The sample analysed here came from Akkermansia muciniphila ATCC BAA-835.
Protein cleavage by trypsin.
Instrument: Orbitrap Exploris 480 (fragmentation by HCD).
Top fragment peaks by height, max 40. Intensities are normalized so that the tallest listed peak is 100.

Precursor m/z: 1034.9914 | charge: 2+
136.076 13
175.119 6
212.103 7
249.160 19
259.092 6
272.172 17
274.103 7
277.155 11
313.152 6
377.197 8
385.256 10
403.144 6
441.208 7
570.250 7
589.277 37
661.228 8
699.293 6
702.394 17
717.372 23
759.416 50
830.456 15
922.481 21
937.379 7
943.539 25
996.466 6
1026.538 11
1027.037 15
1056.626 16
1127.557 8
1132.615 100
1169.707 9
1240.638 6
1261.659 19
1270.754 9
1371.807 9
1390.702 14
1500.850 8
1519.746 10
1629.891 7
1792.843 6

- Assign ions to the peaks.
  175.12 -> y1 | 272.17 -> y2 | 385.26 -> y3 | 702.39 -> y6 | 759.42 -> y7 | 922.48 -> y8 | 1132.62 -> y10 | 1261.66 -> y11 | 1390.70 -> y12 | 1519.75 -> y13 | 1792.84 -> y16 | 277.16 -> b2 | 937.38 -> b8 | 249.16 -> a2 | 259.09 -> int(EE) | 274.10 -> int(SGE) | 403.14 -> int(SGEE) | 136.08 -> Imm-Y

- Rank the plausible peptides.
  IYSGEEEEPLYGPGYLPR (prob. 90%)
Likely also present: PNTQEETTLILLKPDCVR, charge 2, m/z 1035.55; its peaks: 212.10 -> b2 | 313.15 -> b3 | 377.20 -> y3 | 441.21 -> b4 | 570.25 -> b5 | 589.28 -> y5 | 699.29 -> b6 | 717.37 -> y6 | 830.46 -> y7 | 943.54 -> y8 | 1056.63 -> y9 | 1127.56 -> b10 | 1169.71 -> y10 | 1240.64 -> b11 | 1270.75 -> y11 | 1371.81 -> y12 | 1500.85 -> y13 | 1629.89 -> y14